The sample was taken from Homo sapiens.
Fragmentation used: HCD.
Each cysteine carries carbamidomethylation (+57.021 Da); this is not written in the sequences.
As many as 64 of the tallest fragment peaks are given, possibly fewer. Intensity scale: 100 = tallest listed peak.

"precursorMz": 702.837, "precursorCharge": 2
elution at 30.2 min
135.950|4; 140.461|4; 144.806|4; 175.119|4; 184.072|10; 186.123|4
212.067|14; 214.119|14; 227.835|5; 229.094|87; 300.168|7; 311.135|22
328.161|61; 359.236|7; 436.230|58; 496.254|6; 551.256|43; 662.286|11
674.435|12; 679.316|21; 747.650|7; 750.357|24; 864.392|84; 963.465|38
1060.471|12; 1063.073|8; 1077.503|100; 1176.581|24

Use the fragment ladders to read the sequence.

Precursor m/z 702.837, charge 2+, neutral mass 1403.659 Da.

y series read C-terminus first; origin at water plus a proton (19.018):
y1 175.119: +156.101 = R
y? 436.230: +261.111 = a gap that may be F + N (this step gives no order)
y? 551.256: +115.026 = a mass that would fit D
y? 679.316: +128.060 = Q
y? 750.357: +71.041 = A
y? 864.392: +114.035 = N
y? 963.465: +99.073 = V
y? 1077.503: +114.038 = N
y? 1176.581: +99.078 = V
Subtracting the last y ion from MH+: 228.09 = a gap that may be M + P, or N + N (this step gives no order)

b ions read from the N-terminal end; the starting point is a proton (1.007):
b2 229.094: +228.087 = a gap that may be M + P, or N + N (this step gives no order)
b3 328.161: +99.067 = V

Together the steps give <228.087>VNVNAQ<115.026><261.111>R, with each open stretch written as its mass.

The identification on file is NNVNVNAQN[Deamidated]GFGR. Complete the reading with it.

The gap of 228.087 is NN, calculated 228.086.
The gap of 115.026 is N[Deamidated], calculated 115.027.
The gap of 261.111 is GFG, calculated 261.111.
The whole peptide comes to 1403.654 Da, against 1403.659 measured.

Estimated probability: 99%
Explained peaks: 175.119: y1, 436.230: y4, 551.256: y5, 679.316: y6, 750.357: y7, 864.392: y8, 963.465: y9, 1077.503: y10, 1176.581: y11, 229.094: b2, 328.161: b3, 662.286: y6-NH3, 212.067: b2-NH3, 311.135: b3-NH3, 300.168: a3, 186.123: NV-CO internal, 214.119: NV internal